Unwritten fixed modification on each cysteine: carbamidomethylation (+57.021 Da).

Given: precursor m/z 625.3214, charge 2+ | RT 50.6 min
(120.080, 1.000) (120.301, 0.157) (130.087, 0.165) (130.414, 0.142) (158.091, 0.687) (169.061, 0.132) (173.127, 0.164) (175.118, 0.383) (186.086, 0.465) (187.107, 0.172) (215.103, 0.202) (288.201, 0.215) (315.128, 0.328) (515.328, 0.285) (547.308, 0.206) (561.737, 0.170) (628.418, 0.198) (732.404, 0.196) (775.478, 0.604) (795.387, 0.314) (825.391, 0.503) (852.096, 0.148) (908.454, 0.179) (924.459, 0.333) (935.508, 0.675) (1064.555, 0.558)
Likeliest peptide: NAECFLNIIR [99%]
Mods: only the fixed ones; Mass error: -0.2 ppm; Intensity explained: 62%; Cleavages seen: 6 of 9; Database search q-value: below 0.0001; Source protein: Serine/threonine-protein phosphatase 2A regulatory subunit rsa-1 (rsa-1, O02217); Taxon: Caenorhabditis elegans; Order not shown by the fragments: N1-A2, F5-L6, N7-I8
Matched peaks: 120.08 = imm. F; 158.09 = a2; 169.06 = b2-NH3; 175.12 = y1; 186.09 = b2; 288.20 = y2; 315.13 = b3; 515.33 = y4; 775.48 = y6; 935.51 = y7; 1064.56 = y8

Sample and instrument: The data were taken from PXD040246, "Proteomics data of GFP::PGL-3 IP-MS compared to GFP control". Sampled organism(s): Caenorhabditis elegans. Enzyme used for proteolysis: trypsin. MS instrument: Orbitrap Exploris 480 | fragmentation: HCD.